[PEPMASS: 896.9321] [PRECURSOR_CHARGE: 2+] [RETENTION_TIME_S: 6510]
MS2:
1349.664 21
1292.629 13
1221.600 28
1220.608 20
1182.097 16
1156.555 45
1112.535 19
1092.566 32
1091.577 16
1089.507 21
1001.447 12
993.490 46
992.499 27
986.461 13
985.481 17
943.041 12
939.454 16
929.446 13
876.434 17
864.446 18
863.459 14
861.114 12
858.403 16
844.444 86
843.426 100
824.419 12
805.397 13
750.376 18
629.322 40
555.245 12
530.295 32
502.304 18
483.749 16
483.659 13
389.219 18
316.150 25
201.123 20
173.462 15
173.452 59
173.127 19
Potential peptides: {"SLDEGAEVEFEVVNGAK": "90%"}
Formula: C77H121N19O30
Calculated mass: 1791.8527 Da
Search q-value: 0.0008
From protein: Cold shock domain-containing protein (WMQ36_26965, A0ABV1DDZ5)
Residues: 39-55
Species: Enterocloster hominis
Measured neutral mass: 1791.850 Da
Residues whose order the peaks leave open: S1-L2, E4-A6, F10-V13, N14-K17
Peak assignments: 173.127 (a2), 201.123 (b2), 316.150 (b3), 389.219 (y4), 555.245 (b6-H2O), 863.459 (y8), 992.499 (y9), 1091.577 (y10), 1220.608 (y11)

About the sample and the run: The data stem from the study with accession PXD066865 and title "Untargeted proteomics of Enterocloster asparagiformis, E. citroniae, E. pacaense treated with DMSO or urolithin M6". Recorded for this sample: material: cell lysate; treatment: vehicle (DMSO); time: 4 h. Proteolysis was carried out with trypsin. The instrument in this experiment was Orbitrap Fusion.